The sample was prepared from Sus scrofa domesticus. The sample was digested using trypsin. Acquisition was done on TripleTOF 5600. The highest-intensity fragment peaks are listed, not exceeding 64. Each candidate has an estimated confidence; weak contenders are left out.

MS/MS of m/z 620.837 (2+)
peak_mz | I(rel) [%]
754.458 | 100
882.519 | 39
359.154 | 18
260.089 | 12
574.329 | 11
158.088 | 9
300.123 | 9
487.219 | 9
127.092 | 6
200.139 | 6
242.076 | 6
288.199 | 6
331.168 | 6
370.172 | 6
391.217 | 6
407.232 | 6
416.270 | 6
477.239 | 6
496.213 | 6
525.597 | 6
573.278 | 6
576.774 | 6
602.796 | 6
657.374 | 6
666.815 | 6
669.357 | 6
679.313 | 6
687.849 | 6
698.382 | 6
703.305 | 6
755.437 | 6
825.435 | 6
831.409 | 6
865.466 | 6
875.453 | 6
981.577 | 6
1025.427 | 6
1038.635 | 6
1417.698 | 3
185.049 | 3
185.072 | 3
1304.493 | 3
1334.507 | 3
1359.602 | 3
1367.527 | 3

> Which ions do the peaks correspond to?
288.199,y2 +IR
416.270,y3 +Q
754.458,y6 +PQL
882.519,y7 +Q
981.577,y8 +V
260.089,b3 +DSG
359.154,b4 +V
487.219,b5 +Q
242.076,b3-H2O

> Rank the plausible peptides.
  DSGVQPQLQIR (0.99)

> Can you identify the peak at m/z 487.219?
That peak, m/z 487.219, is b5: the first 5 residues (DSGVQ), charge 1+.